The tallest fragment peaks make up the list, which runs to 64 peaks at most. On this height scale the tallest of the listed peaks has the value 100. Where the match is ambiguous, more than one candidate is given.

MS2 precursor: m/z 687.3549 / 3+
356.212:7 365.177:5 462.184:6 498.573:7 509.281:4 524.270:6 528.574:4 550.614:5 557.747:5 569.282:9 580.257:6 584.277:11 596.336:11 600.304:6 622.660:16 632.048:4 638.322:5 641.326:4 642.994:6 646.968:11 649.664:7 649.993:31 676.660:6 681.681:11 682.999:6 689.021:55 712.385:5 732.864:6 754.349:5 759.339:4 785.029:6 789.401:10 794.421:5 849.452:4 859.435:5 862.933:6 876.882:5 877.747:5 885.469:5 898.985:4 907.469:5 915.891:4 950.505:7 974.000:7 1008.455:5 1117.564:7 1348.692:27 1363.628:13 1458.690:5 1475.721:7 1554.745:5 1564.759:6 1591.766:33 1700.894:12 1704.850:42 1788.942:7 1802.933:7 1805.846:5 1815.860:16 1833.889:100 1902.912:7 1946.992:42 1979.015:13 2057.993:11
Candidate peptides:
* LLELDQPPKADEDPGTPKP (very low, 30%)
* none of these (medium, 70%)
Fragment matches: 356.212 is b3; 509.281 is b9-NH3++; 569.282 is y11-NH3++; 596.336 is y6; 649.664 is y18+++; 681.681 is prec-NH3+++; 712.385 is b6; 732.864 is b13++; 974.000 is y18++; 1008.455 is y10-H2O; 1348.692 is y13; 1591.766 is y15; 1704.850 is y16; 1815.860 is y17-H2O; 1833.889 is y17; 1946.992 is y18

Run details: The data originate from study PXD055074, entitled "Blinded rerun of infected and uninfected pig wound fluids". The material is from Sus scrofa domesticus. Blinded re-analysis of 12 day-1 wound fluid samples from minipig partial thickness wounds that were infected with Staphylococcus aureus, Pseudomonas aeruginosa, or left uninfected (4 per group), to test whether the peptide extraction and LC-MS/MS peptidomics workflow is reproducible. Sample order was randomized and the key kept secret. Recorded for this sample: material: wound fluid from dressing; time: 24 hours post infection (day 1); extract: endogenous peptides (30 kDa filtrate). Proteolysis: trypsin. Acquisition was done on timsTOF HT.